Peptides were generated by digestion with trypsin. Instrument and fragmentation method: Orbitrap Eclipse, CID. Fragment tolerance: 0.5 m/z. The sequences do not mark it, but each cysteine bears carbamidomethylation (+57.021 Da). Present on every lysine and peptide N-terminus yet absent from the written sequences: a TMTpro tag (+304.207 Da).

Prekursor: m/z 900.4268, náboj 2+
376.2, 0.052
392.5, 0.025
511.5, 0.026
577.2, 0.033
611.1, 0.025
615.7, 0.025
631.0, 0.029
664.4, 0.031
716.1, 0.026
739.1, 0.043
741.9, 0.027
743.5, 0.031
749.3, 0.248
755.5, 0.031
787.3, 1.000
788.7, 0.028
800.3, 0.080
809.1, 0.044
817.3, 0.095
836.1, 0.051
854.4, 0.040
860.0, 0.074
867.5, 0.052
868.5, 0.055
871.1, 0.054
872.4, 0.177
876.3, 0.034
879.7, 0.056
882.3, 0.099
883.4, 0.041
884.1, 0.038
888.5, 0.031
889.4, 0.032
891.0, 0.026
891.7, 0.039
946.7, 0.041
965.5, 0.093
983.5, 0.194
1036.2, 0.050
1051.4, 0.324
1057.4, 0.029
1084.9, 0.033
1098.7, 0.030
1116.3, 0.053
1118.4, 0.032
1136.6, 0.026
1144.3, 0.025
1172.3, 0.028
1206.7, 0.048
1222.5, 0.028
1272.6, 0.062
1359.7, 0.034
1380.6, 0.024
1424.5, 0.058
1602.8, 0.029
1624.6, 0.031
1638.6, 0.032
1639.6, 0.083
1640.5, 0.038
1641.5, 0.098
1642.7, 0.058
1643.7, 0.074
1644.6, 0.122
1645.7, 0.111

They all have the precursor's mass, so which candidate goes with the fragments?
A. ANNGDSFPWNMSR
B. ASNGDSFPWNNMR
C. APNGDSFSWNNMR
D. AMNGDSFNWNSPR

The answer is ASNGDSFPWNNMR, option B. How many b and y ions does each candidate match? 2 for A, 9 for B, 4 for C and 2 for D.

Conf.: 0.99
Assigned peaks: y8 = 1051.4; b5 = 749.3; b7 = 983.5; y6 = 817.3; b7-H2O = 965.5; y6-NH3 = 800.3; y12 = 1424.5; b1 = 376.2; b3 = 577.2; b10 = 1380.6